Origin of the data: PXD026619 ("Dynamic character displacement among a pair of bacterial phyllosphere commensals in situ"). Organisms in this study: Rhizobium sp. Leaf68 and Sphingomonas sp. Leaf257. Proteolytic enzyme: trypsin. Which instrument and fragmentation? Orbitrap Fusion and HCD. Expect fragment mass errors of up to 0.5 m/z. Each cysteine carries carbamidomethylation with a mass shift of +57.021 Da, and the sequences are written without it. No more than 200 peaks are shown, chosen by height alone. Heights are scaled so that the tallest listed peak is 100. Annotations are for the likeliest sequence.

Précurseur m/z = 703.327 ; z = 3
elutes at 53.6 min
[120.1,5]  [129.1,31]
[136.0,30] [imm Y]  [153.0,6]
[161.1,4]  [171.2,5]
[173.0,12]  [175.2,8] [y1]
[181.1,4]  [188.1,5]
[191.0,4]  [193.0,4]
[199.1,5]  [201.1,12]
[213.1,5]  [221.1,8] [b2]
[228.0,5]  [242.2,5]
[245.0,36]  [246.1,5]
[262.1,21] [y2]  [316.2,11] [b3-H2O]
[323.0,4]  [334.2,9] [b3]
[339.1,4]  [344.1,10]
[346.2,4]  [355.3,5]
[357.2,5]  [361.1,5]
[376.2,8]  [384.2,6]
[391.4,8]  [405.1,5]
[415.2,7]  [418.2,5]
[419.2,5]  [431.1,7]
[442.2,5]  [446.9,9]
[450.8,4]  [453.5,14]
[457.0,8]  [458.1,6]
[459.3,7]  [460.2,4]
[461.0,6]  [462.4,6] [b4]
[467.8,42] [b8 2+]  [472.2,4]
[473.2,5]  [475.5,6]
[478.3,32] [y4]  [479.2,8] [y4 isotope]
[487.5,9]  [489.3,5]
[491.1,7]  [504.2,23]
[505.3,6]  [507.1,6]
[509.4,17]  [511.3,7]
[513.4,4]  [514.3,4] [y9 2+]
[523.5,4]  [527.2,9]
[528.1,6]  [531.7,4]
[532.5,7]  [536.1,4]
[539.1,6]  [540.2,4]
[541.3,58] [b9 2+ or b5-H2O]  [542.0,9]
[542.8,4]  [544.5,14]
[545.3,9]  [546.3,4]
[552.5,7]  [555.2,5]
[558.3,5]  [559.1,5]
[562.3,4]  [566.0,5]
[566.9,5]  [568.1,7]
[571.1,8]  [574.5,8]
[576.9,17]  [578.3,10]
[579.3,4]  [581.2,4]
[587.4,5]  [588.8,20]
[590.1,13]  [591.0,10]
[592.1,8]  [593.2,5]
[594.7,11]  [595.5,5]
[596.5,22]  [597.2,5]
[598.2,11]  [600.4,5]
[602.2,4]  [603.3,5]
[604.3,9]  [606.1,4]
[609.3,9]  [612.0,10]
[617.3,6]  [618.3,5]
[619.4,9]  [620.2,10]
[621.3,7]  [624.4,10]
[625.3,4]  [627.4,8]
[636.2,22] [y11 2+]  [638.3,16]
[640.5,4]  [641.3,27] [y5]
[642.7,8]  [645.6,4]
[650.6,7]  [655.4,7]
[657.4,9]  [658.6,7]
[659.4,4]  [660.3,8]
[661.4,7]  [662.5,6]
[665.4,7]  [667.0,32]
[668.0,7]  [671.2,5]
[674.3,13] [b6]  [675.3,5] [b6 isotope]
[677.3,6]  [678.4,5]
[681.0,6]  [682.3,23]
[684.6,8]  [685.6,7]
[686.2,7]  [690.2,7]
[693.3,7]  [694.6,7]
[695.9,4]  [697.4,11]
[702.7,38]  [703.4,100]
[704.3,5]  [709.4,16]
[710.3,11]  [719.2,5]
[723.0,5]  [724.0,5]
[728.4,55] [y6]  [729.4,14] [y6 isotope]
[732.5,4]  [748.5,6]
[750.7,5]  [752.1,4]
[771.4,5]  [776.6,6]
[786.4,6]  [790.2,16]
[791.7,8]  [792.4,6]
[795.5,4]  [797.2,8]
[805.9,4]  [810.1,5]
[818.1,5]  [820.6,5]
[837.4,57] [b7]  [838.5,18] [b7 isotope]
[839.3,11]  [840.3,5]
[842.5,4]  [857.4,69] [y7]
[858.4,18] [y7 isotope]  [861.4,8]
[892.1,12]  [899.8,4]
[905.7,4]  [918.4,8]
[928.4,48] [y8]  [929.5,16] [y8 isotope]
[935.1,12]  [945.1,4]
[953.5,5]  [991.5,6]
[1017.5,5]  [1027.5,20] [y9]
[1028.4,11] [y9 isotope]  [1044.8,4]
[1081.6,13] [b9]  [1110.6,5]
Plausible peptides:
1) YGLKPDYPM(+15.99)VAESYSESR: 0.99
Calculated monoisotopic mass: 2106.9568 Da; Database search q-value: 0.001; Order not shown by the fragments: Y1-G2, P5-D6, S15-E16